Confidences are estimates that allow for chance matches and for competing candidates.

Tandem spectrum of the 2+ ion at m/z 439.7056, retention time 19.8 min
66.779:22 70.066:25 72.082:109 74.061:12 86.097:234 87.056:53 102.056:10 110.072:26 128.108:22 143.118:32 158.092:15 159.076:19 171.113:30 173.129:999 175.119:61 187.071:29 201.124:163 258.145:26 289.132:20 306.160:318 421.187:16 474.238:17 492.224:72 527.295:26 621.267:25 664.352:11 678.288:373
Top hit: SLGEADMR, probability 99%
Calculated monoisotopic mass: 877.3964 Da; Matched intensity: 88%; From protein: Polyribonucleotide nucleotidyltransferase (pnp, A1B5P9); Residues: 253-260; Neutral mass: 877.397 Da; Stretches of unproven order: S1-L2
Marked peaks:
ion	m/z
y1	175.12
y2	306.16
y3	421.19
y4	492.22
y5	621.27
y6	678.29
b2	201.12
b3	258.15
y1-NH3	158.09
y2-NH3	289.13
a2	173.13
int. LG-CO	143.12
int. GE-CO	159.08
int. LG	171.11
int. GE	187.07
Imm-L/I	86.10
Imm-E	102.06

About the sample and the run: Sample source (organism): Paracoccus denitrificans PD1222. Conditions of this sample: strain: PD1222; material: cells; time: mid-exponential phase; extract: SDS lysate, tryptic peptides (SP3). The peptides come from proteins digested with trypsin. Instrument: Q Exactive.